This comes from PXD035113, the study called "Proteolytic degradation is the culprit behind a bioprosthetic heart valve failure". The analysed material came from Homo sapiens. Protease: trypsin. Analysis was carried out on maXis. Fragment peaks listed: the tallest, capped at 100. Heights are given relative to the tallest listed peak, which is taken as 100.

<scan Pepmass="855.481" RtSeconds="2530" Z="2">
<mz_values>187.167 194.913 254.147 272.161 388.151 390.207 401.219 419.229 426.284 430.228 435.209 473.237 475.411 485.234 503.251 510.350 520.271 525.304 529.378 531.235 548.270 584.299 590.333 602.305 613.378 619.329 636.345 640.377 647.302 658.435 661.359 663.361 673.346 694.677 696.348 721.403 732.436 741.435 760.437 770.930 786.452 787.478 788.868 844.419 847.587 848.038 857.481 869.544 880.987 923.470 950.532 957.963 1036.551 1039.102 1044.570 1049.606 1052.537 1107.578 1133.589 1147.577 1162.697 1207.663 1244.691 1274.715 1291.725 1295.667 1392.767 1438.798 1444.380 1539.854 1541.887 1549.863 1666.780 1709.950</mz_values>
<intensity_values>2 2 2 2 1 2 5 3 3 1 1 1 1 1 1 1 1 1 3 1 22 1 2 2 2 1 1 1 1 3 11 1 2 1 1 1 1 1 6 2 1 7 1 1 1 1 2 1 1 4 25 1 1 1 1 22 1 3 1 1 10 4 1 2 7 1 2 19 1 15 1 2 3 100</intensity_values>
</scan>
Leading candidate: (cam)-ITFELVYEELLKR [85%]
Calculated mass: 1708.9400 Da | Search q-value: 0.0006 | Neutral mass: 1708.947 Da
Assigned peaks: 529.38 is y4+ | 658.44 is y5+ | 787.48 is y6+ | 950.53 is y7+ | 1049.61 is y8+ | 525.30 is y8++ | 1162.70 is y9+ | 1291.73 is y10+ | 1438.80 is y11+ | 1539.85 is y12+ | 272.16 is b2+ | 419.23 is b3+ | 548.27 is b4+ | 661.36 is b5+ | 760.44 is b6+ | 923.47 is b7+ | 1052.54 is b8+ | 1274.72 is y10-NH3+ | 254.15 is b2-H2O+ | 401.22 is b3-H2O+ | 732.44 is a6+ | 1709.95 is prec+